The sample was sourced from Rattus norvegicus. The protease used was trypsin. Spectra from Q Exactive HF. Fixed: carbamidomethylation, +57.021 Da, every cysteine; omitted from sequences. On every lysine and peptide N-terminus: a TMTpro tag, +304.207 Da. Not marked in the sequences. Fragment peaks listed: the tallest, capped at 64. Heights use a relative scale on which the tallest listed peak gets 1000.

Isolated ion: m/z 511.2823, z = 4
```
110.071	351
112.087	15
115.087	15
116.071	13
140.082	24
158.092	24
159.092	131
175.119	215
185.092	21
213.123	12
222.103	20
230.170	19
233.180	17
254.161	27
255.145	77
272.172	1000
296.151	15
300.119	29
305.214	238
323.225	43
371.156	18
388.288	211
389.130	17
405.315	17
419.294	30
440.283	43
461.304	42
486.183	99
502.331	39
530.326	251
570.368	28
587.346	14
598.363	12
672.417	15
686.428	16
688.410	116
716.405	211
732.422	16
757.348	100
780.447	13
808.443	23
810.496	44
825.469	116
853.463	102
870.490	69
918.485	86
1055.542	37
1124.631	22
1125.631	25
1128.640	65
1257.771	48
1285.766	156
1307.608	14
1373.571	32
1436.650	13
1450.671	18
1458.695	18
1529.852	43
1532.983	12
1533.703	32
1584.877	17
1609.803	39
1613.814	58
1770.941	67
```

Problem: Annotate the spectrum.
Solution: y(2) 272.172, imm(H) 110.071, b(2) 530.326, whole tag 305.214, y(1) 175.119, b(3) 716.405, b(5) 1285.766, imm(W) 159.092, a(3) 688.410, a(4) 825.469, b(4) 853.463, y(7) 757.348, int. PSDAD 486.183, y(2)-NH3 255.145, b(10) 1770.941, a(5) 1257.771, a(2) 502.331, int. PSD 300.119, int. HK 570.368, y(2)-H2O 254.161, y(1)-NH3 158.092, int. PS 185.092, int. PSDA 371.156, int. SDAD 389.130, b(8) 1584.877, int. KPSD 732.422, imm(R-NH3) 112.087

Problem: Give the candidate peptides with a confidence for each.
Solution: {"PQWHKPSDADPR": 0.99}